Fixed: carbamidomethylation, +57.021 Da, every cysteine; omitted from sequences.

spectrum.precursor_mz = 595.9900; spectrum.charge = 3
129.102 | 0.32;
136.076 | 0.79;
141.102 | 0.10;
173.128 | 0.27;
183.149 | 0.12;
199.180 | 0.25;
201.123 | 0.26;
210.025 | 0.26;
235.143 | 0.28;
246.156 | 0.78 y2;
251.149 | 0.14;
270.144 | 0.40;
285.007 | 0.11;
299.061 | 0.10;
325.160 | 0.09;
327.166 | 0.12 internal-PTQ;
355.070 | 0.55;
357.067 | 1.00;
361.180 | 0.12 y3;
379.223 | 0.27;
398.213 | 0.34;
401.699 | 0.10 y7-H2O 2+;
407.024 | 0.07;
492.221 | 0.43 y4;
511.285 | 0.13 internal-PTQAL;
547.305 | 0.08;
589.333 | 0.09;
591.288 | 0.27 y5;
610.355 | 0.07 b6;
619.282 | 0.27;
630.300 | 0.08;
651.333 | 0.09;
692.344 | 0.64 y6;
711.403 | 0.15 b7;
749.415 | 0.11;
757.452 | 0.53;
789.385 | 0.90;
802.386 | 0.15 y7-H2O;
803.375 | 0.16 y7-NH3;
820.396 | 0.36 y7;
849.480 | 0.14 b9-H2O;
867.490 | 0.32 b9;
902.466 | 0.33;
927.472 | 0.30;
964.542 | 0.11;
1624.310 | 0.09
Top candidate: VPTQALTVGVQTVMDAR (98%)
Chemical formula: C76H132N22O25S
Calculated mass: 1784.9455 Da
Error: +1.5 ppm
Intensity explained: 31%
Cleavages seen: 9 of 16
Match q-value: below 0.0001
Measured neutral mass: 1784.948 Da
Residues the ladder does not order: V1-L6, V8-G9, A16-R17

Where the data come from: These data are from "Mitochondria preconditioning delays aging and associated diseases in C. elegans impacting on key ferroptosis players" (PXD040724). Species of origin: Caenorhabditis elegans. Conditions of this sample: material: whole worms; extract: tryptic digest of worm lysate. Digestion: trypsin. Data acquired on Q Exactive.